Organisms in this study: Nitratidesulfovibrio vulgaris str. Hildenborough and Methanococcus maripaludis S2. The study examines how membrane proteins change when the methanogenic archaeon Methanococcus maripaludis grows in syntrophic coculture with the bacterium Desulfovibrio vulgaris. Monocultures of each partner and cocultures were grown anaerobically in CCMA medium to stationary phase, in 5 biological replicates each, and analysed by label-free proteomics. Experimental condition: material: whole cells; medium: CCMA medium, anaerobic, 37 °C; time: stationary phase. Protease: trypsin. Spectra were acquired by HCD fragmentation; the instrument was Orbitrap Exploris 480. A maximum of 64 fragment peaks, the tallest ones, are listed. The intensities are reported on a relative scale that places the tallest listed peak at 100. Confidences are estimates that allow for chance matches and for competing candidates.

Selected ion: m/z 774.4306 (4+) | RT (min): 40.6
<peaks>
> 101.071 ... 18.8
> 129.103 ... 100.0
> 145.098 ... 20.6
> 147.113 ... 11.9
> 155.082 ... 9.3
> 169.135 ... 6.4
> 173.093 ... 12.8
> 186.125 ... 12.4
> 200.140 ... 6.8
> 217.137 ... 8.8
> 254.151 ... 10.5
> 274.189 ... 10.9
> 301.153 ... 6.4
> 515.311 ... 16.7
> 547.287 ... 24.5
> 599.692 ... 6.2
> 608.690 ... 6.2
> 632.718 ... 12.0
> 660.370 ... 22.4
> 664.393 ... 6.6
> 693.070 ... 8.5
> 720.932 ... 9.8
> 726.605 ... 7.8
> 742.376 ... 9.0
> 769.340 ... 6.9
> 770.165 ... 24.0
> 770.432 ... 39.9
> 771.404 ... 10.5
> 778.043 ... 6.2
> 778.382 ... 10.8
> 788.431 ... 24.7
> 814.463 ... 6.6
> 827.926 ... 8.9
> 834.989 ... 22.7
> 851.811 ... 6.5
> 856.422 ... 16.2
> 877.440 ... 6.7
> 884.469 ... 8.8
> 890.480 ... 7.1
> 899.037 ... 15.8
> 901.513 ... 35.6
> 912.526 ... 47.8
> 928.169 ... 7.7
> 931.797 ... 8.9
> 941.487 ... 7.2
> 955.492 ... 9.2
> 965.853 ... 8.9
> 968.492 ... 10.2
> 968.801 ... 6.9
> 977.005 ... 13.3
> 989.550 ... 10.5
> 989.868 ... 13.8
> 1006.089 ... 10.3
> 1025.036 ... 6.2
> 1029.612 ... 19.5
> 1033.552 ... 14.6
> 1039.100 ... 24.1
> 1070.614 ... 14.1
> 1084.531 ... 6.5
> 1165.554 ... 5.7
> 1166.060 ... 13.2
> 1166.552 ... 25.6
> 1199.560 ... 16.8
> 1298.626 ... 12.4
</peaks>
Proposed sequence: KALNDAENVEDVKEVLNAIKLQIGSQGAK
Confidence: very strong
Mods: none
Chemical formula: C133H228N38O46
Calculated mass: 3093.6670 Da
Error: +8.5 ppm
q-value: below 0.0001
Source protein: Conserved hypothetical archaeal protein (MMP1586, Q6LWW8)
Residues: 47-75
Taxon: Methanococcus maripaludis
Observed mass: 3093.693 Da
Peak labels: 129.10 y1-H2O | 901.51 y9 | 788.43 y8 | 547.29 y6 | 770.17 p-NH3⁴⁺ | 834.99 y16²⁺ | 660.37 y7 | 1029.61 y10 | 101.07 immonium Q | 1199.56 b11 | 515.31 y10²⁺ | 856.42 b8 | 899.04 y17²⁺ | 1033.55 b19²⁺ | 1070.61 y20²⁺ | 977.01 b18²⁺ | 1298.63 b12 | 632.72 y18³⁺ | 147.11 y1 | 778.38 b14²⁺ | 989.55 y28³⁺ | 771.40 y8-NH3 | 1006.09 y19²⁺ | 968.49 b18-NH3²⁺ | 720.93 y14²⁺ | 955.49 b9 | 742.38 b7 | 827.93 b15²⁺ | 965.85 y27³⁺ | 884.47 b16²⁺ | 928.17 y26³⁺ | 941.49 b17²⁺ | 200.14 b2 | 664.39 y13²⁺ | 851.81 y24³⁺ | 1084.53 b10 | 1025.04 b19-NH3²⁺ | 599.69 y17³⁺